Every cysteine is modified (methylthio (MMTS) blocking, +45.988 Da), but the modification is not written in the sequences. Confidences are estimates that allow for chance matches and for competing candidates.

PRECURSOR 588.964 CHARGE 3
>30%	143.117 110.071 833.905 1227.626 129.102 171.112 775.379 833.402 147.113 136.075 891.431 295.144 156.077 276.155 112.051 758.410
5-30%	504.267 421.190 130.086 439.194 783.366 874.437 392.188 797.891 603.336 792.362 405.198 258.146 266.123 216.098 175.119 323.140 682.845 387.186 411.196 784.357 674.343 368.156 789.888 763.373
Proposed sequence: VAETHPGAQVGDVVEEK - 99%
Theoretical neutral mass: 1763.8690 Da; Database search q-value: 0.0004; Order taken from the database: E3-T4, P6-A8, G11-D12
Annotated peaks:
immonium H	110.071
y1-H2O	129.102
y1-NH3	130.086
a2	143.117
y1	147.113
b2	171.112
y2-H2O	258.146
y2	276.155
int(ETH)	368.156
y3-H2O	387.186
y3	405.198
int(AETH)	439.194
y4	504.267
y5	603.336
y13(2+)	682.845
b8	763.373
y7	775.379
y15(2+)	797.891
y16(2+)	833.402
y16(2+) iso1	833.905
b9	891.431
y12	1227.626

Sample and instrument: The digesting enzyme was trypsin. Data were collected with HCD fragmentation on Orbitrap Exploris 480.